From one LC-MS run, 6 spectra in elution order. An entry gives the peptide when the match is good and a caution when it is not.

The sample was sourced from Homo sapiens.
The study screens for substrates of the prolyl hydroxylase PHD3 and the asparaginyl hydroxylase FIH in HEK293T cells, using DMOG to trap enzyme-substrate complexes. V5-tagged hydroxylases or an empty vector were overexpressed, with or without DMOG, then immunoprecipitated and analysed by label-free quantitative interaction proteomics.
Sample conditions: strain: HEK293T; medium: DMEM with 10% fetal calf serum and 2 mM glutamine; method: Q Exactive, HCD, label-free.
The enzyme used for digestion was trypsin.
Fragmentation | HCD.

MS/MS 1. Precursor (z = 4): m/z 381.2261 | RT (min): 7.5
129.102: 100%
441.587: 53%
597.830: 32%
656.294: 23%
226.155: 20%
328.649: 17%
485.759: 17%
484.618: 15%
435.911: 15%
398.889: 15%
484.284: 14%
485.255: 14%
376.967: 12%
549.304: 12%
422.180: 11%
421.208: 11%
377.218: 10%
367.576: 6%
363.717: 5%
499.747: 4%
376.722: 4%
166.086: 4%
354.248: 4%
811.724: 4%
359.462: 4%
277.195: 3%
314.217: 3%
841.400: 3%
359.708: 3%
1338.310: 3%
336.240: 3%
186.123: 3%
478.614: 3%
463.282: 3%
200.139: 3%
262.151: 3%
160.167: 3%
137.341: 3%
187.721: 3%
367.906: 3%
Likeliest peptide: AKKPKKGKPHC(cam)SR 99%
PTMs: carbamidomethylation on C11
Intensity explained: 61%
Peak labels:
441.587  y11(3+)
597.830  y10(2+)
656.294  y5
226.155  internal KP
328.649  y5(2+)
484.618  y12(3+) 13C
398.889  y10(3+)
484.284  y12(3+)
485.255  y8(2+)
376.967  parent-NH3(4+)
549.304  y9(2+)
422.180  y3
421.208  y7(2+)
377.218  parent-NH3(4+) 13C
367.576  b10(3+)
376.722  parent-H2O(4+)
354.248  internal KKP
277.195  b5(2+)
314.217  internal KKG
186.123  internal KG
200.139  b2
262.151  y2

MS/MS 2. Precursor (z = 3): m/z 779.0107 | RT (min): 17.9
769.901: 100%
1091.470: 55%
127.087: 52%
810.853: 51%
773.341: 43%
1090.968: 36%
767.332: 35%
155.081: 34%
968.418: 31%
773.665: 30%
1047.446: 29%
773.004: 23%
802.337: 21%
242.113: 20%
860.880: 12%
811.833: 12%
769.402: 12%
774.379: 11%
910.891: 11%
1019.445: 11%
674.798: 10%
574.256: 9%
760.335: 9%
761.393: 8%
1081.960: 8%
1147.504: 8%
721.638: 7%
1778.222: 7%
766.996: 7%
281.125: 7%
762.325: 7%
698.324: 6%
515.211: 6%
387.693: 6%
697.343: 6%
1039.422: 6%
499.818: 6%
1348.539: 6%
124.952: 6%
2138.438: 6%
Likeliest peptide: GPSGTDTVSGQSNSGNN(deam)GNNGKER 80%; alternatively GPSGTDTVSGQSNSGN(deam)NGNNGKER 10%
These differ only in where the modification sits.
Peak labels (top candidate):
1091.470  y22(2+) 13C
127.087  a2
810.853  y16(2+)
773.341  parent-NH3(3+)
1090.968  y22(2+)
767.332  y15(2+)
155.081  b2
968.418  y19(2+)
1047.446  y21(2+)
773.004  parent-H2O(3+)
802.337  y16-NH3(2+)
242.113  b3
774.379  y7
674.798  y13(2+)
574.256  y11(2+)
1081.960  y22-H2O(2+)
1147.504  y11
281.125  b4-H2O
515.211  b6
387.693  y7(2+)

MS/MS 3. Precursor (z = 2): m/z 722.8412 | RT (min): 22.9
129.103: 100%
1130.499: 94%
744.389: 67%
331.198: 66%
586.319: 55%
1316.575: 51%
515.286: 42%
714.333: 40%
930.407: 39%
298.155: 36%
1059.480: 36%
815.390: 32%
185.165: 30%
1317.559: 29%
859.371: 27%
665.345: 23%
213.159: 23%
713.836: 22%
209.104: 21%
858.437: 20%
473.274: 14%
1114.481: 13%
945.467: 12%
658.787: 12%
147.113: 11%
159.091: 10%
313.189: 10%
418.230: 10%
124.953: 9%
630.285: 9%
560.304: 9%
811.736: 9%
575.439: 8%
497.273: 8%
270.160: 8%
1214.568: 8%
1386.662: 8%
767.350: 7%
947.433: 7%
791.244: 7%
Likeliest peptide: KWAEDGGDAPSPSK 99%
PTMs: none
Intensity explained: 60%
Peak labels:
129.103  y1-H2O
1130.499  y12
331.198  y3
586.319  y6
1316.575  y13
515.286  y5
714.333  parent-NH3(2+)
298.155  b2-NH3
815.390  y9
713.836  parent-H2O(2+)
1114.481  b11
658.787  y13(2+)
147.113  y1
159.091  imm(W)
313.189  y3-H2O
418.230  y4
630.285  b5
497.273  y5-H2O

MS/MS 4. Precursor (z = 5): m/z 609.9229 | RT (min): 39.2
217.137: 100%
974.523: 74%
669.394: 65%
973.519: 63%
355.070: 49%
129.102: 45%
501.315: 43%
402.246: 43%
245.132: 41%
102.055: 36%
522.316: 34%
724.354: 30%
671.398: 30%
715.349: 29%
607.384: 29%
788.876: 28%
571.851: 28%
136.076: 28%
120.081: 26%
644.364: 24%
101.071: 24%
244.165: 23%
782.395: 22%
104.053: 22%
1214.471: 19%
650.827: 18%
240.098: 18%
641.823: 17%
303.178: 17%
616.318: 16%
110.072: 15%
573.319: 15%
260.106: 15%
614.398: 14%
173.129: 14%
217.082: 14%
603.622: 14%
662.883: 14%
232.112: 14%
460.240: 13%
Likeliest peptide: C(cam)VIHPLHSSLSSEEQQAVFVKPPAGVTK 90%
PTMs: carbamidomethylation on C1
Intensity explained: 40%
Peak labels:
669.394  y7
129.102  y1-H2O
102.055  imm(E)
522.316  y10(2+)
724.354  b13(2+)
671.398  y13(2+)
715.349  b13-H2O(2+)
788.876  b14(2+)
571.851  y11(2+)
120.081  imm(F)
101.071  imm(Q)
650.827  b12-H2O(2+)
616.318  b11(2+)
110.072  imm(H)
260.106  b2
662.883  y13-NH3(2+)
232.112  a2

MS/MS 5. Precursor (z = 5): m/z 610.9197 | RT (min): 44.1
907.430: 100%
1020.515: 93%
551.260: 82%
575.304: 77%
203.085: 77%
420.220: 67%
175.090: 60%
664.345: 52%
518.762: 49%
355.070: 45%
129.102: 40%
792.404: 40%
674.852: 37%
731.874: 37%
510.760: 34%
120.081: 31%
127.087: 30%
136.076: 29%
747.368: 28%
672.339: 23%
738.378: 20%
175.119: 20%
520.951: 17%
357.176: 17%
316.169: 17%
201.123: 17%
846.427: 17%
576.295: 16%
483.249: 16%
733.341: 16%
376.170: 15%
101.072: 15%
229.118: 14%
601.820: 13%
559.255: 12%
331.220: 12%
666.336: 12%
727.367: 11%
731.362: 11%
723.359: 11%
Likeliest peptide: KPMGPAHWEKIEAINQAIANEYEVRR 90%
PTMs: none
Intensity explained: 25%
Peak labels:
575.304  y9(2+)
518.762  y8(2+)
674.852  y11(2+)
731.874  y12(2+)
136.076  imm(Y)
738.378  b13(2+)
175.119  y1
101.072  imm(Q)
601.820  y10-H2O(2+)
331.220  y2
666.336  y11-NH3(2+)
723.359  y12-NH3(2+)

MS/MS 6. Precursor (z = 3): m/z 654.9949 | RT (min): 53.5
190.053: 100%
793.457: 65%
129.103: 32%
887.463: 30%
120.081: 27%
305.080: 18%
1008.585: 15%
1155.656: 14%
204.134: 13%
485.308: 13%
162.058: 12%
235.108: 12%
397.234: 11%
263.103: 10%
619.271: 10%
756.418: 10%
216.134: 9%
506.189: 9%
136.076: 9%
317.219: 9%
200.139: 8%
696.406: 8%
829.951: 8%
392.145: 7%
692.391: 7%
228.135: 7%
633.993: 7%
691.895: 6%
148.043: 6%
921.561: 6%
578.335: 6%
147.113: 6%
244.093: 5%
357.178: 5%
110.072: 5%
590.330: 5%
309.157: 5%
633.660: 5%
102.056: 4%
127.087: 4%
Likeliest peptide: (ac)-M(ox)DFENLFSKPPNPALGK 99%
PTMs: acetylation on the N-terminus and oxidation on M1
Intensity explained: 94%
Peak labels:
190.053  b1
793.457  y8
129.103  y1-H2O
887.463  y16(2+)
120.081  imm(F)
305.080  b2
1008.585  y10
1155.656  y11
204.134  y2
485.308  y5
162.058  a1
235.108  internal FS
397.234  y8(2+)
263.103  internal DF
756.418  y14(2+)
216.134  internal SK
506.189  internal DFEN
317.219  y3
200.139  internal NL-CO
696.406  y7
829.951  y15(2+)
392.145  internal DFE
692.391  y13(2+) 13C
228.135  internal NL
633.993  parent-CH4SO(3+) 13C
691.895  y13(2+)
921.561  y9
578.335  y11(2+)
147.113  y1
244.093  internal EN
357.178  internal ENL
590.330  internal PPNPAL
309.157  internal PPN
633.660  parent-CH4SO(3+)
102.056  imm(E)